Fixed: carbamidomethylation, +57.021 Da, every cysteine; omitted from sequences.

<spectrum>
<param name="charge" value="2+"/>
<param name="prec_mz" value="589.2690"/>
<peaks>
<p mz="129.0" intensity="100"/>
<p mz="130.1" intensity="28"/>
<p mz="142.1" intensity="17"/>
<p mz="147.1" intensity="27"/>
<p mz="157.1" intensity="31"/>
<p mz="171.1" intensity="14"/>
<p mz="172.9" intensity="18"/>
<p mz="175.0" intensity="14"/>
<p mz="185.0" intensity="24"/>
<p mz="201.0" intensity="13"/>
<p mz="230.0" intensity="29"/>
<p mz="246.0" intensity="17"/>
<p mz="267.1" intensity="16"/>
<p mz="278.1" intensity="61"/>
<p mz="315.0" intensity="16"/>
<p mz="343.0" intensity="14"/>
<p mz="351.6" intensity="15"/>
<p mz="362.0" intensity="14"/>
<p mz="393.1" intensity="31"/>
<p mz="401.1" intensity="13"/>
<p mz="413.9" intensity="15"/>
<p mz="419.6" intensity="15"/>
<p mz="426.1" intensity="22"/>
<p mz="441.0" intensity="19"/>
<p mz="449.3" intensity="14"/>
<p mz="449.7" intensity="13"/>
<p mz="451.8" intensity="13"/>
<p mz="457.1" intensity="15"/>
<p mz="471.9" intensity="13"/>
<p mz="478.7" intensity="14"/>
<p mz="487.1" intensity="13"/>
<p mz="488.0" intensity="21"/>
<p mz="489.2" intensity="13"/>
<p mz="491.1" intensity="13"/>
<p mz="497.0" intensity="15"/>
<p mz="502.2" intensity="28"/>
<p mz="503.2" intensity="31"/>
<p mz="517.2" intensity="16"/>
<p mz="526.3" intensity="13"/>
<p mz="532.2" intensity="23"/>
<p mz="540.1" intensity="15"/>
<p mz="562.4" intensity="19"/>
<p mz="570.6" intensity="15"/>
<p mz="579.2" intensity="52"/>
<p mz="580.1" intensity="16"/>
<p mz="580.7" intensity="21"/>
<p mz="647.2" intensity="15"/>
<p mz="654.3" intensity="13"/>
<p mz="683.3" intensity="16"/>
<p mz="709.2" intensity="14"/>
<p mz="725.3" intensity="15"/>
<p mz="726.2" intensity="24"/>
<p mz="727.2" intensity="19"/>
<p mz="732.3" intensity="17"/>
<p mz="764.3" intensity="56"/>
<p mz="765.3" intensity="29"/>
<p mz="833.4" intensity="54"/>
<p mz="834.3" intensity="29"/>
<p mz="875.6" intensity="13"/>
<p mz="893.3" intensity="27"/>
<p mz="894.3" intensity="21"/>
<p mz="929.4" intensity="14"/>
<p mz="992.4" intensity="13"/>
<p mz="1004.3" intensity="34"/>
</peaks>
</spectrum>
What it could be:
#1 GVQEGQWDMK (99%)
PTMs: none | Chemical formula: C50H76N14O17S | Mass error: +0.1 ppm | Backbone bonds with an ion: 7 of 9 | Taxon: Trichodesmium erythraeum
Labelled peaks:
* 129.0 = a2
* 147.1 = y1
* 157.1 = b2
* 267.1 = b3-18
* 278.1 = y2
* 393.1 = y3
* 579.2 = y4
* 580.1 = y4 13C
* 764.3 = y6
* 765.3 = y6 13C
* 893.3 = y7
* 1004.3 = y8-17

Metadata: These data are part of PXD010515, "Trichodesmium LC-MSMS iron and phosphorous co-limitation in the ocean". The analysed material came from Trichodesmium erythraeum IMS101. Experimental condition: strain: IMS101. Protein digestion was performed with trypsin. MS used: Orbitrap Fusion. Low-resolution MS/MS; allow 0.5 m/z on fragment masses.